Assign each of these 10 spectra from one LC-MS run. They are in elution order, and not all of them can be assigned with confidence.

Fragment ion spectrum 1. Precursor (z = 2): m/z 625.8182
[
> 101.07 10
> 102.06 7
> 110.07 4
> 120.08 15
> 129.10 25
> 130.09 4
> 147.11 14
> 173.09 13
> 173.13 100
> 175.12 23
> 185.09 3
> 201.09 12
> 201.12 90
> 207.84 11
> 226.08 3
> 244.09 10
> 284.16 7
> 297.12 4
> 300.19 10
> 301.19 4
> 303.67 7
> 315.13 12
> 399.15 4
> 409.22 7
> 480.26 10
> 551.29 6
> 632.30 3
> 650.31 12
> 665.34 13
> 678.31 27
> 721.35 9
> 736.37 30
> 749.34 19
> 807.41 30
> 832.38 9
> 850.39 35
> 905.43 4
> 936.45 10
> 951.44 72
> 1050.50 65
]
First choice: TVVTT(+27.99)AGTTSER, probability 50%; alternatively TVVTTAGTTS(+27.99)ER, probability 15%; alternatively TVVTTAGT(+27.99)TSER, probability 10%; alternatively TVVTTAGTT(+27.99)SER, probability 10%
Positional isomers that this scan does not fully resolve.
Peak annotations (best match): a2 at 173.13, b2 at 201.12, y9 at 951.44, y10 at 1050.50, y8 at 850.39, y1 at 175.12, internal T(+27.99)A-CO at 173.09, y6 at 650.31, internal T(+27.99)A at 201.09, b3 at 300.19, y7 at 721.35, y8-H2O at 832.38, Imm-E at 102.06, y6-H2O at 632.30

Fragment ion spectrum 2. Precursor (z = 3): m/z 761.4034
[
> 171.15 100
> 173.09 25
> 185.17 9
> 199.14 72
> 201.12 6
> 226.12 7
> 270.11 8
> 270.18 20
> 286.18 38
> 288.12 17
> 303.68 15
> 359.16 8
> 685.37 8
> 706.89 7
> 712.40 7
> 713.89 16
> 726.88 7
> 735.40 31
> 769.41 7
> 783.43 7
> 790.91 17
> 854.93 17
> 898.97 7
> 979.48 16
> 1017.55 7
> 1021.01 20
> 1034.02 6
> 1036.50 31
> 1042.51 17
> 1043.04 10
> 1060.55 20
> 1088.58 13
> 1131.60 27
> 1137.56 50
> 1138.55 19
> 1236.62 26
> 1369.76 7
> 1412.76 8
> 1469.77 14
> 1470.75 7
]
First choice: VVATDAQQGPALANYAHSK(+43.01)GIK, probability 35%
Peak annotations: a2 at 171.15, b2 at 199.14, y14^2 at 735.40, y10 at 1131.60, internal AT at 173.09, b3 at 270.18, y9 at 1060.55, y20^2 at 1042.51, internal ATD at 288.12, y15-NH3^2 at 790.91, y16-NH3^2 at 854.93, y14 at 1469.77, y13 at 1412.76, internal ATD-H2O at 270.11, internal ATDA at 359.16, y13^2 at 706.89, y6 at 712.40, y14-NH3^2 at 726.88, y17^2 at 898.97, internal GPA at 226.12, y7 at 783.43, y20-NH3^2 at 1034.02

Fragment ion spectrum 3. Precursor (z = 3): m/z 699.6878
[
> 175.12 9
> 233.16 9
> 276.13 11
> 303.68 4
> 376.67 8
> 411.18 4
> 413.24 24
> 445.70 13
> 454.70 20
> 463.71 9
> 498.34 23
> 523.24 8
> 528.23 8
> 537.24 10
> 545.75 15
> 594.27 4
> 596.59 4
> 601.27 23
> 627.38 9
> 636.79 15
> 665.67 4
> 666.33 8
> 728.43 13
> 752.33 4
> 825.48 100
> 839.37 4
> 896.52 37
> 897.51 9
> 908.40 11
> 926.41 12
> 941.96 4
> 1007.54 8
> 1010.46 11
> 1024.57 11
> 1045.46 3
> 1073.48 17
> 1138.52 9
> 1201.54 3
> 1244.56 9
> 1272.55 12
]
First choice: GRHQDSASSFQAPTE(+14.02)PIVR, probability 40%; alternatively GRHQDSASSFQAPTEPIVR(+14.02), probability 25%
Positional isomers that this scan does not fully resolve.
Peak annotations (best match): y7 at 825.48, y8 at 896.52, y7^2 at 413.24, b11^2 at 601.27, b9-H2O^2 at 454.70, b10 at 1073.48, b12^2 at 636.79, y6 at 728.43, b9 at 926.41, b12 at 1272.55, b9-H2O at 908.40, internal FQ at 276.13, y9 at 1024.57, b10^2 at 537.24, y1 at 175.12, b9^2 at 463.71, y5 at 627.38, y9-NH3 at 1007.54, b10-H2O^2 at 528.23, b7^2 at 376.67, b7 at 752.33, b8-H2O^2 at 411.18, b5 at 594.27, b8 at 839.37, b11 at 1201.54

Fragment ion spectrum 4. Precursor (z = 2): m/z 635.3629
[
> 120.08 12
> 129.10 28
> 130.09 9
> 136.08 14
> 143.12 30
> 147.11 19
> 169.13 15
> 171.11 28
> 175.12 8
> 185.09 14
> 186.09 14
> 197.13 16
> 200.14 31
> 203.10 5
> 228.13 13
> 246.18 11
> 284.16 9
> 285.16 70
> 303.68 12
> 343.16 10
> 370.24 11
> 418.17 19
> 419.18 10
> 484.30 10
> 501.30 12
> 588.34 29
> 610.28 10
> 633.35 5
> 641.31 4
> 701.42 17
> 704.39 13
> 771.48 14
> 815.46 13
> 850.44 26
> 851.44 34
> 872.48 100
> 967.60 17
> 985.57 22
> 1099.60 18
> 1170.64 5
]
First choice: VANLGNLGD(+57.02)IVK, probability 70%
Peak annotations: y8 at 872.48, b3 at 285.16, internal NL-CO at 200.14, a2 at 143.12, y5 at 588.34, y1-H2O at 129.10, b2 at 171.11, y9 at 985.57, y1 at 147.11, y10 at 1099.60, y6 at 701.42, internal AN at 186.09, y7 at 815.46, internal NL at 228.13, y2 at 246.18, internal LGD(+57.02) at 343.16, y1-NH3 at 130.09, y11 at 1170.64

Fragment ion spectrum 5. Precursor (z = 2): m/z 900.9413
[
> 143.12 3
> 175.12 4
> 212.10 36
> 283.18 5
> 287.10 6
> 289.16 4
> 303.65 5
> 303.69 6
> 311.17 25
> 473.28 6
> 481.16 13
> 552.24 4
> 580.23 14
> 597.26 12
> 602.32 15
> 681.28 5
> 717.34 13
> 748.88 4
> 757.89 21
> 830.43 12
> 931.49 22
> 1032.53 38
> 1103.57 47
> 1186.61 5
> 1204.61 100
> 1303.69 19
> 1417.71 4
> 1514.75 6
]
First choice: unidentified

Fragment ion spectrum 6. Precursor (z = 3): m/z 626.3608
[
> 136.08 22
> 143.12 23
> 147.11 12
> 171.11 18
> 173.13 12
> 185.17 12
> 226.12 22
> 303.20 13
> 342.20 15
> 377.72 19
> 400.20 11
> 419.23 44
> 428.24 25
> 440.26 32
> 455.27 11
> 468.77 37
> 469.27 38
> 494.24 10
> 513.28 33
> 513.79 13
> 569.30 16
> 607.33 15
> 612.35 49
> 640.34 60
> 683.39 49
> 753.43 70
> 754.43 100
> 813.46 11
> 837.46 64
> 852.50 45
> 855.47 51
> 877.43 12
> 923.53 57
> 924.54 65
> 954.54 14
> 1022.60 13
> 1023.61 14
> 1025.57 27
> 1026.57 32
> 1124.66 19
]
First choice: (+57.02)-QAAIELATLLRDVRPGP, probability 15%; alternatively LMPGVWNLRRTLPPAR, probability 10%
Peak annotations (best match): b7 at 754.43, b8-H2O at 837.46, y6 at 640.34, b8 at 855.47, b6 at 683.39, y9+i at 1023.61, y9 at 1022.60, y8^2 at 455.27

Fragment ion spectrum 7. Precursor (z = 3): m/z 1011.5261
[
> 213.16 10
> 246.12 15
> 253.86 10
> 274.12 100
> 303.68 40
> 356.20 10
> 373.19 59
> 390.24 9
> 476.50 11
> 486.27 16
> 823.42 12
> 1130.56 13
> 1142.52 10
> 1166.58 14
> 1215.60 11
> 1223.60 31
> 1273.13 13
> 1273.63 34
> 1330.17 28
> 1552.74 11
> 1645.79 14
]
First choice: SWVLVDATSNTVLASGNADERVEPASLTK as its M+2 isotope, probability 60%
Peak annotations: b2 at 274.12, b3 at 373.19, b12 at 1273.63, y24^2 at 1223.60, b4 at 486.27, a2 at 246.12, y25^2 at 1273.13, y22^2 at 1130.56, internal VL at 213.16

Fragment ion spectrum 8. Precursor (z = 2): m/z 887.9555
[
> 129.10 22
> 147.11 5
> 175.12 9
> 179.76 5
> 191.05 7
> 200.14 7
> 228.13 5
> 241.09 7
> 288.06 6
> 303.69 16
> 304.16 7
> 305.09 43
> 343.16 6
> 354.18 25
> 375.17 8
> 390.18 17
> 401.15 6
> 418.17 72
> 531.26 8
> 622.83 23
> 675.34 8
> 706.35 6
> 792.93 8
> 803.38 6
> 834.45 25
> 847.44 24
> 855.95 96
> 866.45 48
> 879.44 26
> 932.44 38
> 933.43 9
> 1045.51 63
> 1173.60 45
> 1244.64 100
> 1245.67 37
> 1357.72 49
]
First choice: (+43.01)-M(+15.99)NLIAKLEQEEIER, probability 90%
Modified residues: carbamylation on the N-terminus and oxidation on M1
Precursor mass error: +1.9 ppm
Residues whose order the peaks leave open: E10-I12
Peak annotations: y10 at 1244.64, precursor-CH4SO^2 at 855.95, b3 at 418.17, y8 at 1045.51, y11 at 1357.72, y9 at 1173.60, b2 at 305.09, y7 at 932.44, precursor-NH3^2 at 879.44, b3-CH4SO at 354.18, y10^2 at 622.83, a3 at 390.18, y1 at 175.12, y13^2 at 792.93, y5 at 675.34, b4 at 531.26, y2 at 304.16, b1 at 191.05, b2-CH4SO at 241.09, internal AK at 200.14, y6 at 803.38, b2-NH3 at 288.06, b3-NH3 at 401.15, internal NL at 228.13

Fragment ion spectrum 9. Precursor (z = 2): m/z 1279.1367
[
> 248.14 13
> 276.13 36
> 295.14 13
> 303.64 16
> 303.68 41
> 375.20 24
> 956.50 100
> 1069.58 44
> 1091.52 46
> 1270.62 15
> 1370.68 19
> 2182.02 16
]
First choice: QFVPAGSIEEQWDIPELEEALR as its M+1 isotope, probability 60%
Peak annotations: y8 at 956.50, y19^2 at 1091.52, y9 at 1069.58, b2 at 276.13, b3 at 375.20, y11 at 1370.68, y19 at 2182.02, a2 at 248.14

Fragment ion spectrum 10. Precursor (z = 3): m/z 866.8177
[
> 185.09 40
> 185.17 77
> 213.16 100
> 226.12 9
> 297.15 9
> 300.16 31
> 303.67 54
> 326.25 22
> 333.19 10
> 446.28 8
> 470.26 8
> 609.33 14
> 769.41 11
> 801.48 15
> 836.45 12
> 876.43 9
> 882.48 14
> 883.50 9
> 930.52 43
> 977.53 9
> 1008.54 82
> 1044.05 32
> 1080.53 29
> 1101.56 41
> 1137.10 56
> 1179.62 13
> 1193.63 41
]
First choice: VLLADAPQLAAGLAENVEATALNIAK and a sodium ion in place of a proton (+21.982 Da), position not fixed by the fragments, probability 40%
Peak annotations: b2 at 213.16, y20^2 at 1008.54, a2 at 185.17, y23^2 at 1137.10, y9 at 930.52, y22^2 at 1101.56, y24^2 at 1193.63, y21^2 at 1044.05, internal LAD at 300.16, b3 at 326.25, y8 at 801.48, internal APQ at 297.15, internal PQ at 226.12

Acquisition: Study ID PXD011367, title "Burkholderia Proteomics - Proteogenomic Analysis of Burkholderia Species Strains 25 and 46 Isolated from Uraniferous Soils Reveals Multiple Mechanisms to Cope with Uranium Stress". Organism of origin: Burkholderia sp. H5.7(2011). Proteolytic enzyme: trypsin. For these measurements the instrument was Q Exactive.